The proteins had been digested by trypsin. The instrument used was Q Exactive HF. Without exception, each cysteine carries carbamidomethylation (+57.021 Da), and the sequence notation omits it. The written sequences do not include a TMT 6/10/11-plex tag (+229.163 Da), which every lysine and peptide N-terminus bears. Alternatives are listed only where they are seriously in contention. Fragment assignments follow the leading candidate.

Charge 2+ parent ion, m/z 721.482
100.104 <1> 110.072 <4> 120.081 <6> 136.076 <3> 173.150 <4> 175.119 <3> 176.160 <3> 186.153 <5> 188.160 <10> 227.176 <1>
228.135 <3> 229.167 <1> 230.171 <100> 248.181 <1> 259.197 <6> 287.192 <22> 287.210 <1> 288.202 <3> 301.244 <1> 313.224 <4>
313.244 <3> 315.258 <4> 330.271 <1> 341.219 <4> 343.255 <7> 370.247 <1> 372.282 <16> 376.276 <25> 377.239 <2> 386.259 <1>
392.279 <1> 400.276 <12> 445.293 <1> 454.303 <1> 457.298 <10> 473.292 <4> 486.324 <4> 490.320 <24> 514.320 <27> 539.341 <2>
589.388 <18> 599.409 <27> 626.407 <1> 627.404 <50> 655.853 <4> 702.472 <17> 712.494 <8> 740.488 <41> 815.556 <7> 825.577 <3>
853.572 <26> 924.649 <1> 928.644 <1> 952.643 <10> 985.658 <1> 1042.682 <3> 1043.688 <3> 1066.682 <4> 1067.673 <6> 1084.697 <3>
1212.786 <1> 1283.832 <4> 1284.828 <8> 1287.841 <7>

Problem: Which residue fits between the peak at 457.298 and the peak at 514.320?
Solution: Peak-to-peak difference 57.022; matches glycine (G), residue mass 57.021.

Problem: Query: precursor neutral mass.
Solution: 1440.949 Da, the result of (m/z minus 1.00728) times 2.

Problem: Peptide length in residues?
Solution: The peptide is 10 residues long.

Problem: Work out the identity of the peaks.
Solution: 227.176 internal-LI, 228.135 internal-LGG, 230.171 cleaved tag, 259.197 a(1), 287.192 b(1), 341.219 internal-LGGL, 372.282 a(2), 376.276 y(1), 400.276 b(2), 457.298 b(3), 473.292 y(2)-NH3, 486.324 a(4), 490.320 y(2), 514.320 b(4), 589.388 y(3), 599.409 a(5), 627.404 b(5), 702.472 y(4), 712.494 a(6), 740.488 b(6), 815.556 y(5), 825.577 a(7), 853.572 b(7), 924.649 a(8), 928.644 y(6), 952.643 b(8), 985.658 y(7), 1042.682 y(8), 1043.688 y(8) isotope, 1066.682 b(9)

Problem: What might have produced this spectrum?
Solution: GLGGLILVNK [confident, 99%]

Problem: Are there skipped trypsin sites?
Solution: There are none.

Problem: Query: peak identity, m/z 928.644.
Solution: The identity of the m/z 928.644 peak is y(6): the last 6 residues (LILVNK), charge 1+.